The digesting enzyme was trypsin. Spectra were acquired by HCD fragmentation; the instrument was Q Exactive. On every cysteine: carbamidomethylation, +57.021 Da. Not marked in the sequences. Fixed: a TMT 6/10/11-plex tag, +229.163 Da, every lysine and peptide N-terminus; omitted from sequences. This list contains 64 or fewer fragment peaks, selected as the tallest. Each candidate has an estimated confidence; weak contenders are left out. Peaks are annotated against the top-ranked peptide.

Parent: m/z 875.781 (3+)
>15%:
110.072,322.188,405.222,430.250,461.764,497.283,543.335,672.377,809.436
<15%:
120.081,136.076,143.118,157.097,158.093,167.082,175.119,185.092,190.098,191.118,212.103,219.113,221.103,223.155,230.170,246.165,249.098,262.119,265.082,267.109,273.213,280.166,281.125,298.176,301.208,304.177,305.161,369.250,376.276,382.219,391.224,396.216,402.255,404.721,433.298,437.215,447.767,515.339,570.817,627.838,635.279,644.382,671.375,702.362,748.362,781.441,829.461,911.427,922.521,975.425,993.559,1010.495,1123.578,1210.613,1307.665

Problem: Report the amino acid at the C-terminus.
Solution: R (arginine).

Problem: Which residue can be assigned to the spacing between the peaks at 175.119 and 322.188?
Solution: Subtraction gives 147.069, which matches the residue mass of phenylalanine (F) (147.068).

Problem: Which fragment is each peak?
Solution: 110.072 is imm. H; 120.081 is imm. F; 136.076 is imm. Y; 157.097 is internal-PS-CO; 158.093 is y(1)-NH3; 167.082 is internal-PS-H2O; 175.119 is y(1); 185.092 is internal-PS; 212.103 is internal-NP; 219.113 is y(3)²⁺; 230.170 is intact tag; 249.098 is internal-EH-H2O; 262.119 is internal-FN; 267.109 is internal-EH; 273.213 is a(1); 280.166 is internal-PSL-H2O; 298.176 is internal-PSL; 301.208 is b(1); 304.177 is y(2)-H2O; 305.161 is y(2)-NH3; 322.188 is y(2); 396.216 is b(5)-H2O²⁺; 402.255 is a(2); 405.222 is b(5)²⁺; 430.250 is b(2); 437.215 is y(3); 461.764 is b(6)²⁺; 497.283 is b(7)²⁺; 515.339 is a(3); 543.335 is b(3); 570.817 is b(8)²⁺; 627.838 is b(9)²⁺; 635.279 is y(5)-CH4SO; 644.382 is a(4); 672.377 is b(4); 748.362 is y(6)-CH4SO; 781.441 is a(5); 809.436 is b(5); 911.427 is y(7)-CH4SO; 922.521 is b(6); 975.425 is y(7); 993.559 is b(7); 1010.495 is y(8)-CH4SO; 1123.578 is y(9)-CH4SO; 1210.613 is y(10)-CH4SO; 1307.665 is y(11)-CH4SO

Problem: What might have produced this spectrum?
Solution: AELEHIAFNPSLVYLM[Oxidation]DDFR (prob. 0.99)

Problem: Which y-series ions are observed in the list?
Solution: y1, y2, y3 and y7.

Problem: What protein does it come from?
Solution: Collagen alpha-3(VI) chain (Col6a3, E9PWQ3), residues 783 to 802.